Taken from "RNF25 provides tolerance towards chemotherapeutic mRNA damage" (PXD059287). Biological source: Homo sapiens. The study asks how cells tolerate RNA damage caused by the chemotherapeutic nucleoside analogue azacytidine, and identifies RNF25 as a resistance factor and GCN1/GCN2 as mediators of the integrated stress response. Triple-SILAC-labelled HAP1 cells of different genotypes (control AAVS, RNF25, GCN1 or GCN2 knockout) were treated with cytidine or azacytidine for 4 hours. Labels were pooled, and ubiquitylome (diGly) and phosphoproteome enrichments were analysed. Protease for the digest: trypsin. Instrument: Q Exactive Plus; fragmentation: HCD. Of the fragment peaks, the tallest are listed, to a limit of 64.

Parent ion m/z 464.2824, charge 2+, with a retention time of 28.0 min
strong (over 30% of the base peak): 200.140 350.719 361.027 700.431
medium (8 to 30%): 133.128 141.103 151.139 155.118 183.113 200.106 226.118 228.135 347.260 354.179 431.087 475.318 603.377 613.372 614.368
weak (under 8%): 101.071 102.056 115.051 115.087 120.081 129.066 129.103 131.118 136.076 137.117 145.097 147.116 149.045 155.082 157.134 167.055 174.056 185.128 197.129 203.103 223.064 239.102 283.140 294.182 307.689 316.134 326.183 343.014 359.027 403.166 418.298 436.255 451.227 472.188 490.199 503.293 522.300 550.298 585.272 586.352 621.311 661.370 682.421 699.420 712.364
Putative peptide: NIPQGAPVK[Label:2H(4)]
Estimated probability: 99%
Elemental formula: C41H66[2H]4N12O12 | Error: +1.6 ppm | Explained intensity: 55% | Bonds covered: 6 of 8 | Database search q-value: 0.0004 | Source protein: NAD(P) transhydrogenase, mitochondrial (NNT, Q13423) | Observed mass: 926.550 Da | Stretches of unproven order: N1-I2, P7-V8
Ions assigned: y1 at 151.139 | y3 at 347.260 | y4 at 418.298 | y5 at 475.318 | y6 at 603.377 | y7 at 700.431 | y7^2 at 350.719 | b2 at 228.135 | y1-H2O at 133.128 | y6-NH3 at 586.352 | a2 at 200.140 | internal-GA at 129.066 | internal-PV at 197.129 | internal-PQ at 226.118 | internal-PQG at 283.140 | internal-PQGA at 354.179 | internal-PQGAPV at 550.298 | immonium Q at 101.071